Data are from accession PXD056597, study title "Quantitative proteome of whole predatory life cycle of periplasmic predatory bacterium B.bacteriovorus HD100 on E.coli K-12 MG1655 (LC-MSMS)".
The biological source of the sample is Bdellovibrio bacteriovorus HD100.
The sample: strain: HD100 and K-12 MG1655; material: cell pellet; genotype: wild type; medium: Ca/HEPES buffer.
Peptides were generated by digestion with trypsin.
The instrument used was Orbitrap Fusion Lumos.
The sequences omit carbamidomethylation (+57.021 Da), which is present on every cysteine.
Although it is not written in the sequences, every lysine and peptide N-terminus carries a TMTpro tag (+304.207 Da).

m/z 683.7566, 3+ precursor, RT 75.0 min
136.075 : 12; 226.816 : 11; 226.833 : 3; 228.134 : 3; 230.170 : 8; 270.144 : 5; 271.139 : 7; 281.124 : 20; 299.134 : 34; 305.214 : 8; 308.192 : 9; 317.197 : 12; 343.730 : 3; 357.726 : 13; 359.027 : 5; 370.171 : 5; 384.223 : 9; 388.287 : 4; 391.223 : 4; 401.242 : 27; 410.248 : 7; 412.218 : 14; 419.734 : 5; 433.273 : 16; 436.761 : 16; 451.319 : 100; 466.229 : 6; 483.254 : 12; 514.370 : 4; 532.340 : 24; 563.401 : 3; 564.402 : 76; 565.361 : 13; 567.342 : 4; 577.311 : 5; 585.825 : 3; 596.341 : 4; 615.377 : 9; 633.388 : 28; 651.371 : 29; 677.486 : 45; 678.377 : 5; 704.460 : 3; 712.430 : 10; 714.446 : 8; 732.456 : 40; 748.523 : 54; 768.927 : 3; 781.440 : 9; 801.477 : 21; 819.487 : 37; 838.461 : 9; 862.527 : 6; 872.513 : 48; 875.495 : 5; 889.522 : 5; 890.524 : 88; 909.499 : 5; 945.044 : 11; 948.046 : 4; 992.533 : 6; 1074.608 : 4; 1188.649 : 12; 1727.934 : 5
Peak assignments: y1 +K = 451.319, y2 +I = 564.402, y3 +L = 677.486, y4 +A = 748.523, b1 +Q = 433.273, b2 +V = 532.340, b3 +T = 633.388, b4 +V = 732.456, b5 +S = 819.487, b6 +A = 890.524, b8 +PS = 1074.608, b9 +N = 1188.649, b3-H2O = 615.377, b4-H2O = 714.446, b5-H2O = 801.477, b6-H2O = 872.513, a4 = 704.460, a6 = 862.527, internal-NI = 228.134, internal-PSN-H2O = 281.124, internal-PSN = 299.134, internal-APSN = 370.171, internal-PSNI = 412.218, internal-PSNIA = 483.254, internal-PSNIAL = 596.341, tag ion = 305.214
Suggested sequence: QVTVSAPSNIALIK
Match confidence: confident, 99%
Calculated mass: 2048.2491 Da; Precursor mass error: -0.5 ppm; Protein match: diphosphomevalonate decarboxylase (Bd1629, Q6MMJ9); Protein's organism: Bdellovibrio bacteriovorus
Probably mixed in: YVDVGATYYFNK/3 at m/z 683.37, with y2 = 565.361, b2 = 567.342, y3 = 712.430, b4 = 781.440, b5 = 838.461, y4 = 875.495, b6 = 909.499